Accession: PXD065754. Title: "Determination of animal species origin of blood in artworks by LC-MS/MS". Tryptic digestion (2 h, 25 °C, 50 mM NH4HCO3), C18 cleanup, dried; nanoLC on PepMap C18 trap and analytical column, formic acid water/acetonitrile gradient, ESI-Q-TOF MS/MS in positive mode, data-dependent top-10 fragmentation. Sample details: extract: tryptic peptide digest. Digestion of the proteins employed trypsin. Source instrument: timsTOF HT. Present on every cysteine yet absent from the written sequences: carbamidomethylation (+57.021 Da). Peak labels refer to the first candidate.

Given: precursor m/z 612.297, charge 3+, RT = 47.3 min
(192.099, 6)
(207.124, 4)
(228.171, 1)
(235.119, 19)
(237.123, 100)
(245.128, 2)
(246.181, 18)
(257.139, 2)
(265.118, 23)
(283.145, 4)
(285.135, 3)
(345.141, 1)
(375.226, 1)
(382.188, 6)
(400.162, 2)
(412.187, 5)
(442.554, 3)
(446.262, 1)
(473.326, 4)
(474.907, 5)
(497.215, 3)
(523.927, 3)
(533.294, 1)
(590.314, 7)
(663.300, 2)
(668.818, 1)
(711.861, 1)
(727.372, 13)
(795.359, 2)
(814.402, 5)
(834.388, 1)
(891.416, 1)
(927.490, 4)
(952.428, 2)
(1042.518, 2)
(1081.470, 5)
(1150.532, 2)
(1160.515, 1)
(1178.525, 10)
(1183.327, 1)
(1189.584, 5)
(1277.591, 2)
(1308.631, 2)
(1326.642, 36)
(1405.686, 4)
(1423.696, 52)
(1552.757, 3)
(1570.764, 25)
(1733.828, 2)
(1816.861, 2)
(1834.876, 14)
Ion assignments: 1423.696 -> y12+, 1570.764 -> y13+, 1733.828 -> y14+, 265.118 -> b2+, 412.187 -> b3+, 1405.686 -> y12-H2O+, 1552.757 -> y13-H2O+, 237.123 -> a2+, 1834.876 -> p+, 345.141 -> int NTE
Peptide candidates:
* TYFVNTEM[Oxidation]SRSQISR	0.90
Modifications: oxidation on M8; Monoisotopic mass: 1833.8679 Da; Matched intensity: 54%; Protein: Adenylate cyclase type 2 (ADCY2, A0A8C0TQ58); Species: Canis lupus; Observed mass: 1833.869 Da